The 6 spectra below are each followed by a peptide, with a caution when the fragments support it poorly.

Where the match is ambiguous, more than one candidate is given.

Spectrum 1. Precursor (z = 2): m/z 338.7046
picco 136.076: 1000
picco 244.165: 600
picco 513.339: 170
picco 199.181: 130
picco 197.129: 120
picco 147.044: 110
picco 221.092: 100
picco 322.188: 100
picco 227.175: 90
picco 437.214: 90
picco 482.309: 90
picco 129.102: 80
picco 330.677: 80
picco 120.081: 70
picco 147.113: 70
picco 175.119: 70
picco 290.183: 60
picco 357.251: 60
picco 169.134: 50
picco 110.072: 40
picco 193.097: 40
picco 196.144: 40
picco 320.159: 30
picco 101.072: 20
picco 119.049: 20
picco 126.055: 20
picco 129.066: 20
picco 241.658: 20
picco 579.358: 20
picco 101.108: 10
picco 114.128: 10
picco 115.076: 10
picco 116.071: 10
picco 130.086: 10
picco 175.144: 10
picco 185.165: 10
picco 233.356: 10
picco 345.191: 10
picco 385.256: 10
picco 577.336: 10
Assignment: unidentified

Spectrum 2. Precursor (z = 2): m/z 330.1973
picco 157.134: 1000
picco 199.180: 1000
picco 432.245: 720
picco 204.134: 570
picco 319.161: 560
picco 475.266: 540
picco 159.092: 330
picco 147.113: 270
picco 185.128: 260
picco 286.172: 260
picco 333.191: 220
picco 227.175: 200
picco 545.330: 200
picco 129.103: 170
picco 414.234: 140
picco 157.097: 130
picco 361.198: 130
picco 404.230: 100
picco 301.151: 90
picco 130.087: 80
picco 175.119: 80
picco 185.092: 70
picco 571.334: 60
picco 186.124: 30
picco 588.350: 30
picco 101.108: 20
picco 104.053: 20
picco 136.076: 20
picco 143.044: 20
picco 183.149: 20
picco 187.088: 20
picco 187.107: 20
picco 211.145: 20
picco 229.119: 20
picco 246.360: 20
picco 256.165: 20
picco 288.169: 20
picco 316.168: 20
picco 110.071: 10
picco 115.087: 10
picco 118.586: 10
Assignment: none found

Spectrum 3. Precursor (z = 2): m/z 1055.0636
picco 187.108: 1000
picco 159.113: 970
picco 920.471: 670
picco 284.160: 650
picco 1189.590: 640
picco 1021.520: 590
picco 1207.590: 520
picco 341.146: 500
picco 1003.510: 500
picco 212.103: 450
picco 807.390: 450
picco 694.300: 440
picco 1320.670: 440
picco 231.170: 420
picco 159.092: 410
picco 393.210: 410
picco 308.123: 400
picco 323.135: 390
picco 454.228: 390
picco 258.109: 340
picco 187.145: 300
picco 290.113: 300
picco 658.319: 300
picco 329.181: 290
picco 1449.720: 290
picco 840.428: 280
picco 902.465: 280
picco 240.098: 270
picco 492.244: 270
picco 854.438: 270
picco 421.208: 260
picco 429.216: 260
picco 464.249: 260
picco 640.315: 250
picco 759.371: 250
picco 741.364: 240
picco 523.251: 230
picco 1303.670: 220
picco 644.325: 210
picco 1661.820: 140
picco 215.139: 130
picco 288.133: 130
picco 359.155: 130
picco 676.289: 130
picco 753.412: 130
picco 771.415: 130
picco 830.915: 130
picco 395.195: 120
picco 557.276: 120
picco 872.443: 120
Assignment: not identified

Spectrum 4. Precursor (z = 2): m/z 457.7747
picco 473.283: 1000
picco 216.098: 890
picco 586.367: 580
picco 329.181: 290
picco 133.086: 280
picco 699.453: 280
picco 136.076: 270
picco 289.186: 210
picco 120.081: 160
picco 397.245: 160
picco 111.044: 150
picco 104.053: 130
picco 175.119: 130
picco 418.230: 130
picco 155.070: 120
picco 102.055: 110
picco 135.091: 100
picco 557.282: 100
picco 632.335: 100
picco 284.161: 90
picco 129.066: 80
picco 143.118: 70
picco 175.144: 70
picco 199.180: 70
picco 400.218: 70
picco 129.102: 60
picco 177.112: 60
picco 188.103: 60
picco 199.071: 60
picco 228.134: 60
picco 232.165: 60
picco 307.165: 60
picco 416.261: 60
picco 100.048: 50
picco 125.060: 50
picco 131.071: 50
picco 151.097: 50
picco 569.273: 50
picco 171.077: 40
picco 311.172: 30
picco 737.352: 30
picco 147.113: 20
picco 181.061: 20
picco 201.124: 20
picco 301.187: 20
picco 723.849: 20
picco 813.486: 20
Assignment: TNIALAGVR (85%)
From protein: PDZ domain-containing protein 2 (Pdzd2, E9Q1M1)
Residues the ladder does not order: L5-V8
What each peak is: 175.119 is y1 | 188.103 is a2 | 199.071 is b2-NH3 | 216.098 is b2 | 228.134 is int AGV | 301.187 is a3 | 311.172 is b3-H2O | 329.181 is b3 | 400.218 is b4 | 586.367 is y6 | 699.453 is y7 | 813.486 is y8

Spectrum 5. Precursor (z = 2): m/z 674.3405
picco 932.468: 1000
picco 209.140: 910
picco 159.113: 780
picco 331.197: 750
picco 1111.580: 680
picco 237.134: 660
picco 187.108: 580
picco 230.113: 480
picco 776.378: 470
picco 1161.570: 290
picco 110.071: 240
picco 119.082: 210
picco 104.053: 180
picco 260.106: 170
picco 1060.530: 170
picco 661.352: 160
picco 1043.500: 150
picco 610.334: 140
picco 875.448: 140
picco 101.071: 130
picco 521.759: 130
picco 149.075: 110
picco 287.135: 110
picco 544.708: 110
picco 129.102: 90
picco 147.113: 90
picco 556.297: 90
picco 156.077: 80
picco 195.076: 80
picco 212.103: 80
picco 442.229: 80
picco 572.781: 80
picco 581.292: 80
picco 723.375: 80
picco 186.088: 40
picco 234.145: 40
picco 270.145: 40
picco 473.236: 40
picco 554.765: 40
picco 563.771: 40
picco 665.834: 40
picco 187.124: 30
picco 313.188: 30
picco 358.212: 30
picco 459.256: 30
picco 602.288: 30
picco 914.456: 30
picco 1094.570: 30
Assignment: no reliable match

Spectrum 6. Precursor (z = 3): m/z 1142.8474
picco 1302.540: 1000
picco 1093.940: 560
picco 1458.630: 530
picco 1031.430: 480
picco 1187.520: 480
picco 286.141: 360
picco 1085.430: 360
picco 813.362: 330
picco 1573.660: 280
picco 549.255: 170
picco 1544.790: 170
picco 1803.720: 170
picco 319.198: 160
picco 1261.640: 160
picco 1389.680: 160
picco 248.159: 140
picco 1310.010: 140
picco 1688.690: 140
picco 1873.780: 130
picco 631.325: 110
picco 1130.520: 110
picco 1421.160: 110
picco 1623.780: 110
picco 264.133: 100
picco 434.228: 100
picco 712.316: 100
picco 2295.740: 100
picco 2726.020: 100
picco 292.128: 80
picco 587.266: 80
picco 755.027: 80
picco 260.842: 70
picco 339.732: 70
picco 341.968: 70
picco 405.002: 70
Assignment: not identified

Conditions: The sample comes from Mus musculus. The digesting enzyme was trypsin. For these measurements the instrument was Q Exactive.